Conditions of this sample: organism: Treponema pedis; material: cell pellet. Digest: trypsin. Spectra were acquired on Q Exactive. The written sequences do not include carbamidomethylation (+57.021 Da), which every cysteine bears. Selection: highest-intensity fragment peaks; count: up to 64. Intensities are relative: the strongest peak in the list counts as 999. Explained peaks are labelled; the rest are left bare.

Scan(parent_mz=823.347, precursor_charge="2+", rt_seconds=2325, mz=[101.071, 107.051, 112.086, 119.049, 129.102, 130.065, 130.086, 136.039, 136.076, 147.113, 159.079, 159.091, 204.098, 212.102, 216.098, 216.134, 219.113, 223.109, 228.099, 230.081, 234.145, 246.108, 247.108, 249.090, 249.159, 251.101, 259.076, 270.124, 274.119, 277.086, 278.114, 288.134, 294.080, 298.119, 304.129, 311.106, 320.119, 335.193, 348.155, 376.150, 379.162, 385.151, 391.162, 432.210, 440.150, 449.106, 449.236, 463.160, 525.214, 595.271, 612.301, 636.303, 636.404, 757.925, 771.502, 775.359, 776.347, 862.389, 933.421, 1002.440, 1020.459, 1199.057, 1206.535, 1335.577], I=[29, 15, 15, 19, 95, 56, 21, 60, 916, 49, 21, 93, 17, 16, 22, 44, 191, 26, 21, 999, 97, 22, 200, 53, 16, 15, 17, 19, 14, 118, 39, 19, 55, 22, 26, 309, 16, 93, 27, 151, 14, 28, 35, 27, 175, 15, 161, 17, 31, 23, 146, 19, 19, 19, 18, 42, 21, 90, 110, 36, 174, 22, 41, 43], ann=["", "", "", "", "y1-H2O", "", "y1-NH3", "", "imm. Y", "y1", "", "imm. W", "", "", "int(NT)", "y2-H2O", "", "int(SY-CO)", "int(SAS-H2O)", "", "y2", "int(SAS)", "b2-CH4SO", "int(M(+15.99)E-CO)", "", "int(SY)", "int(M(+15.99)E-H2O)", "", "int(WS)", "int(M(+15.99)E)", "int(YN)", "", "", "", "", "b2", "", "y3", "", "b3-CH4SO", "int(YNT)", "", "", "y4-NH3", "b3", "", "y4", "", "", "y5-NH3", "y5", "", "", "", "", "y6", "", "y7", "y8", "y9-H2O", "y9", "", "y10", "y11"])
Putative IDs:
1. YM(+15.99)EWSASYYNTSK	0.99
Mods: oxidation on M2 | Calculated monoisotopic mass: 1644.6766 Da | Bonds covered: 11 of 12 | Observed mass: 1644.679 Da